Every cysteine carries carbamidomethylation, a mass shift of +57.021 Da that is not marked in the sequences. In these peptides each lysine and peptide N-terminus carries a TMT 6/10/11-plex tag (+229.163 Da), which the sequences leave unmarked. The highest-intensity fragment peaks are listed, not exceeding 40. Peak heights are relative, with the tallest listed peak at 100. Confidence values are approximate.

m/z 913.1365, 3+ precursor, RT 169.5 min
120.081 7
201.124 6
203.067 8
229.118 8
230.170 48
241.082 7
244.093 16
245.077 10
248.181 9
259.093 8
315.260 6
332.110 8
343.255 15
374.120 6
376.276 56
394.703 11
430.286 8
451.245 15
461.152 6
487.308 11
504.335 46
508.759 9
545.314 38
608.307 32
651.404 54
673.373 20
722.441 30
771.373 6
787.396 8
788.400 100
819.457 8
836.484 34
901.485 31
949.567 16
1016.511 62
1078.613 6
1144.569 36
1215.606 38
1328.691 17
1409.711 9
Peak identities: y1 = 376.276, y2 = 504.335, y3 = 651.404, y4 = 722.441, y5 = 836.484, y6 = 949.567, y7 = 1078.613, y10 = 1409.711, b1 = 343.255, b2 = 430.286, b3 = 545.314, b4 = 673.373, b5 = 788.400, b6 = 901.485, b7 = 1016.511, b8 = 1144.569, b9 = 1215.606, b10 = 1328.691, y2-NH3 = 487.308, y5-NH3 = 819.457, b5-NH3 = 771.373, a1 = 315.260, internal LS = 201.124, internal SD = 203.067, internal DL = 229.118, internal EE-H2O = 241.082, internal DQ = 244.093, internal DE = 245.077, internal EE = 259.093, internal SDE = 332.110, internal DEE = 374.120, internal SDEE = 461.152, imm. F = 120.081, intact tag = 230.170
Likeliest peptide: LSDQDLDQALSDEELNAFQK (firm)
Calculated mass: 2736.3860 Da; Precursor error: +0.6 ppm; Intensity explained: 90%; Bonds covered: 17 of 19; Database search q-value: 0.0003; Neutral mass: 2736.388 Da; Residues whose order the peaks leave open: S11-E13

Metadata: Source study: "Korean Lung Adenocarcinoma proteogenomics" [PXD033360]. The sample originates from Homo sapiens. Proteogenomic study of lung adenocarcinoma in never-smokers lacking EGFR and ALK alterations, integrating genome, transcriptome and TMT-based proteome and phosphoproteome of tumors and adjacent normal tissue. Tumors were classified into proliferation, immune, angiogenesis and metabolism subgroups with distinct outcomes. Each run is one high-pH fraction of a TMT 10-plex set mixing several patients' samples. Sample conditions: material: lung tissue; clinical group: never-smoker lung adenocarcinoma without EGFR or ALK alteration; extract: tryptic peptides, high-pH reversed-phase fraction, global proteome; fraction: 20. The enzyme used for digestion was trypsin. For these measurements the instrument was Q Exactive and fragmentation was done by HCD.